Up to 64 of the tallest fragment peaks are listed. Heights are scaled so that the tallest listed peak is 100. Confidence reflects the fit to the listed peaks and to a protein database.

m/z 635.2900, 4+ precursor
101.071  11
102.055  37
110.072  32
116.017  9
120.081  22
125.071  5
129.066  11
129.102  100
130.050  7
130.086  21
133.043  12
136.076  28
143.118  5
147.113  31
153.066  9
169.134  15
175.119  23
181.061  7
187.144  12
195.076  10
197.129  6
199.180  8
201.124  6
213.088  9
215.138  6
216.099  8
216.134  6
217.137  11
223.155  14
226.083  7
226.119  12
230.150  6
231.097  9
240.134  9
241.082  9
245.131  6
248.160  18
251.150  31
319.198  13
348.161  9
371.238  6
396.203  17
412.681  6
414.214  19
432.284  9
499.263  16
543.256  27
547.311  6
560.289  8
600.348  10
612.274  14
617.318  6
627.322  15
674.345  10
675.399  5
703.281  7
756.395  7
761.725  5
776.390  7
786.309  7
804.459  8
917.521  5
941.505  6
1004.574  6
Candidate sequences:
- HLYEC[Carbamidomethyl]TEEENDNSLEKDIATK - 0.99
Modified residues: carbamidomethylation on C5 | Calculated monoisotopic mass: 2537.1228 Da | Precursor error: +3.2 ppm | Matched intensity: 56% | Cleavages seen: 15 of 20 | Protein: GATOR2 complex protein MIOS (MIOS, Q9NXC5) | Neutral mass: 2537.131 Da | Stretches of unproven order: H1-L2, T6-E9, D11-N12
Peak annotations:
102.06: imm. E
110.07: imm. H
129.10: y1-18
130.09: y1-17
133.04: imm. C(cam)
136.08: imm. Y
147.11: y1
223.16: a2
230.15: y2-18
248.16: y2
251.15: b2
319.20: y3
396.20: b3-18
414.21: b3
432.28: y4
543.26: b4
547.31: y5
617.32: y11^2+
674.35: y12^2+
675.40: y6
703.28: b5
786.31: b6-18
804.46: y7
917.52: y8
1004.57: y9

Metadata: Sampled organism(s): Homo sapiens. Recorded for this sample: material: peripheral blood mononuclear cells; treatment: untreated control; extract: nuclear proteins; method: Q Exactive LC-MS/MS. Digestion of the proteins employed trypsin. Frag. method: HCD.